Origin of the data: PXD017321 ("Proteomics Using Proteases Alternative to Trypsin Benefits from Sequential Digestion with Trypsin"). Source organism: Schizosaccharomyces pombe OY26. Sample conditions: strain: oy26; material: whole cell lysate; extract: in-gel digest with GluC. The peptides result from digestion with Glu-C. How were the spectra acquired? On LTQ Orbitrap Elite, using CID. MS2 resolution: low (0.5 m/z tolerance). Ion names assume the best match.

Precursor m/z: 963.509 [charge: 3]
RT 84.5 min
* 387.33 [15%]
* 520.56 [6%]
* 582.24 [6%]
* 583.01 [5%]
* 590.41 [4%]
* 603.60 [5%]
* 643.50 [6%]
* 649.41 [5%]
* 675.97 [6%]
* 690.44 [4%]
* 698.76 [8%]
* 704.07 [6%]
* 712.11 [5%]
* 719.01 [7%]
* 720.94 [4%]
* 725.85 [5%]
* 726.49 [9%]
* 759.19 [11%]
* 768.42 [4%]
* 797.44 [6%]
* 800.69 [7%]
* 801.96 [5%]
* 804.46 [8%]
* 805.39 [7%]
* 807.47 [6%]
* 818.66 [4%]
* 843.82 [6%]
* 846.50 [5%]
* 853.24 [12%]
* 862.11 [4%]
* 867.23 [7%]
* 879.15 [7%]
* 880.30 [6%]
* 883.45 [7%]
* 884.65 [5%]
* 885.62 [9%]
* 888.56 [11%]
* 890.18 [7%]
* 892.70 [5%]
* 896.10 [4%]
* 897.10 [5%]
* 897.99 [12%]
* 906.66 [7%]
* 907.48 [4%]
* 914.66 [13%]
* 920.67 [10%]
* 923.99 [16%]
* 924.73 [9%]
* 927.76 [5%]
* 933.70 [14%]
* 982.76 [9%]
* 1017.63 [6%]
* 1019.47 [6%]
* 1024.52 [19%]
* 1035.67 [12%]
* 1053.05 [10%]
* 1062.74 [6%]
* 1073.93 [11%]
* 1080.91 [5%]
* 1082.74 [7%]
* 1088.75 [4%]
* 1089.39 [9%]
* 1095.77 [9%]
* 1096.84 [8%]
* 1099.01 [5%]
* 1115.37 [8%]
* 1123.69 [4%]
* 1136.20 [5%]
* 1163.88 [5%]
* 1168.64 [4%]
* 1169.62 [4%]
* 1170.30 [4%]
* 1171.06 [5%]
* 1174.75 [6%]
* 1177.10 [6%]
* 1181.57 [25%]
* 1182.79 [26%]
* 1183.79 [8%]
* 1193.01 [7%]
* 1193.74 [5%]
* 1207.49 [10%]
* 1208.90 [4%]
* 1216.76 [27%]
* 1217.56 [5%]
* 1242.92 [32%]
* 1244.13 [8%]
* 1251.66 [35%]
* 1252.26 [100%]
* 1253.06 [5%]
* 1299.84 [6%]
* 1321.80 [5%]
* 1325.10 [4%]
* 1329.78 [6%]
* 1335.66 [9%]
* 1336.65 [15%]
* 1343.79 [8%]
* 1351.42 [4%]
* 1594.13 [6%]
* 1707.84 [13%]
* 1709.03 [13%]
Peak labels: 387.33 (y4), 643.50 (y8), 1024.52 (y13), 1095.77 (y14 +A), 1707.84 (y22), 797.44 (b8), 1082.74 (b11 +LAT), 1181.57 (b12 +V), 818.66 (b18^2+), 862.11 (b19^2+ +S), 1053.05 (b24^2+), 1123.69 (b26^2+ +AA), 1251.66 (b30^2+), 1335.66 (b32^2+ +PA), 853.24 (b19-18^2+), 888.56 (b20-18^2+), 923.99 (b21-18^2+), 1242.92 (b30-18^2+), 1096.84 (y14 M+1), 1709.03 (y22 M+1)
Best candidate: LIAAGNEKLATVPTGGAASAAPAAAAGGAAPAAE
Estimated probability: 0.99
Share of listed intensity explained: 28%
Backbone bonds with an ion: 11 of 33
Source protein: Large ribosomal subunit protein P2A (rpp201, P08094)
Species: Schizosaccharomyces pombe